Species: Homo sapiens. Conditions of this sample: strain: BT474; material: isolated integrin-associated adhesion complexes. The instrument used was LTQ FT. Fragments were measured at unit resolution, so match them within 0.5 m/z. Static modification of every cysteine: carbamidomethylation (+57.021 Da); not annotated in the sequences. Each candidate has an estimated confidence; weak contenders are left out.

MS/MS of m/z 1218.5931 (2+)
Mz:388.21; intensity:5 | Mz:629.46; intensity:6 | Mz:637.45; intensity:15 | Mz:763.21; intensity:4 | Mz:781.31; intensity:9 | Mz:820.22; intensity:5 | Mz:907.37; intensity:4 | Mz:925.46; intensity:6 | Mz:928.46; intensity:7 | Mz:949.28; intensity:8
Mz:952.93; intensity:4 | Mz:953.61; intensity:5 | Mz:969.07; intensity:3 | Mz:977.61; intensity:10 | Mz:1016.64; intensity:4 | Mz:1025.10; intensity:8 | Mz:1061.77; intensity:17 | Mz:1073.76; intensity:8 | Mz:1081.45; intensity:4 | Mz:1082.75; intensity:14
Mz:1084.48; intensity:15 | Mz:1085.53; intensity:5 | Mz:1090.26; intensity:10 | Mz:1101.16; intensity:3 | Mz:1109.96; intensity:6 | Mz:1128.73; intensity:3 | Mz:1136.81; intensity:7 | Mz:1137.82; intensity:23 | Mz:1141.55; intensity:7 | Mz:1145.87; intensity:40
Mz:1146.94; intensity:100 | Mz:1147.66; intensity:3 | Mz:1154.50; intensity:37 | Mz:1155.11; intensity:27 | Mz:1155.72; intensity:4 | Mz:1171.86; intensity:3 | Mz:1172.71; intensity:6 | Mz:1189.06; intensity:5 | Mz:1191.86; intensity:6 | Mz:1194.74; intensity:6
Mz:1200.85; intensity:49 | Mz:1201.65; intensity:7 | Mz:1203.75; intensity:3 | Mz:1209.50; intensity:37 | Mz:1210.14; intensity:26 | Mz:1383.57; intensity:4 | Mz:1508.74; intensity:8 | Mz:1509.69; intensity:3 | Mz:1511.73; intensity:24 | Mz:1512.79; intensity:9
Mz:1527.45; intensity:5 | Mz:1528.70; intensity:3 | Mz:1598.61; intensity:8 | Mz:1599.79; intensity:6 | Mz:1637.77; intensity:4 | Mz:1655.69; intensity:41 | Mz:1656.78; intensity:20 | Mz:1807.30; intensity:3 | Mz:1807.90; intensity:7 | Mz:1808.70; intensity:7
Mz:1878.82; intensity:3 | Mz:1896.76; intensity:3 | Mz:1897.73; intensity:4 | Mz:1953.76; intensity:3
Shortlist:
- GSP(ox)GPAGPK(ox)GSP(ox)GEAGRP(ox)GEAGLP(ox)GAK | 95%
Modified residues: oxidation on P3, oxidation on K9, oxidation on P12, oxidation on P18 and oxidation on P24 | Matched intensity: 63% | Precursor neutral mass: 2435.172 Da | Residues the ladder does not order: G1-S2, P5-A6, P12-A15, P18-E20, A21-L23, P24-A26
Assignments:
Mz:388.21; intensity:5; id:y4 | Mz:629.46; intensity:6; id:y7 | Mz:637.45; intensity:15; id:b8 | Mz:763.21; intensity:4; id:b9-H2O | Mz:781.31; intensity:9; id:b9 | Mz:820.22; intensity:5; id:b10-H2O | Mz:907.37; intensity:4; id:b11-H2O | Mz:925.46; intensity:6; id:b11 | Mz:928.46; intensity:7; id:y10 | Mz:949.28; intensity:8; id:unknown
Mz:952.93; intensity:4; id:unknown | Mz:953.61; intensity:5; id:unknown | Mz:969.07; intensity:3; id:unknown | Mz:977.61; intensity:10; id:y21^2 | Mz:1016.64; intensity:4; id:unknown | Mz:1025.10; intensity:8; id:unknown | Mz:1061.77; intensity:17; id:y23^2 | Mz:1073.76; intensity:8; id:unknown | Mz:1081.45; intensity:4; id:unknown | Mz:1082.75; intensity:14; id:unknown
Mz:1084.48; intensity:15; id:y11 | Mz:1085.53; intensity:5; id:y11 13C | Mz:1090.26; intensity:10; id:y24^2 | Mz:1101.16; intensity:3; id:unknown | Mz:1109.96; intensity:6; id:unknown | Mz:1128.73; intensity:3; id:unknown | Mz:1136.81; intensity:7; id:unknown | Mz:1137.82; intensity:23; id:y25-H2O^2 | Mz:1141.55; intensity:7; id:y12 | Mz:1145.87; intensity:40; id:b26^2
Mz:1146.94; intensity:100; id:y25^2 | Mz:1147.66; intensity:3; id:unknown | Mz:1154.50; intensity:37; id:unknown | Mz:1155.11; intensity:27; id:unknown | Mz:1155.72; intensity:4; id:unknown | Mz:1171.86; intensity:3; id:unknown | Mz:1172.71; intensity:6; id:unknown | Mz:1189.06; intensity:5; id:unknown | Mz:1191.86; intensity:6; id:unknown | Mz:1194.74; intensity:6; id:y13-H2O
Mz:1200.85; intensity:49; id:unknown | Mz:1201.65; intensity:7; id:unknown | Mz:1203.75; intensity:3; id:unknown | Mz:1209.50; intensity:37; id:precursor-H2O^2 | Mz:1210.14; intensity:26; id:unknown | Mz:1383.57; intensity:4; id:unknown | Mz:1508.74; intensity:8; id:b17 | Mz:1509.69; intensity:3; id:b17 13C | Mz:1511.73; intensity:24; id:y16 | Mz:1512.79; intensity:9; id:y16 13C
Mz:1527.45; intensity:5; id:unknown | Mz:1528.70; intensity:3; id:unknown | Mz:1598.61; intensity:8; id:y17 | Mz:1599.79; intensity:6; id:y17 13C | Mz:1637.77; intensity:4; id:y18-H2O | Mz:1655.69; intensity:41; id:y18 | Mz:1656.78; intensity:20; id:y18 13C | Mz:1807.30; intensity:3; id:unknown | Mz:1807.90; intensity:7; id:b20 | Mz:1808.70; intensity:7; id:unknown
Mz:1878.82; intensity:3; id:unknown | Mz:1896.76; intensity:3; id:y20 | Mz:1897.73; intensity:4; id:y20 13C | Mz:1953.76; intensity:3; id:y21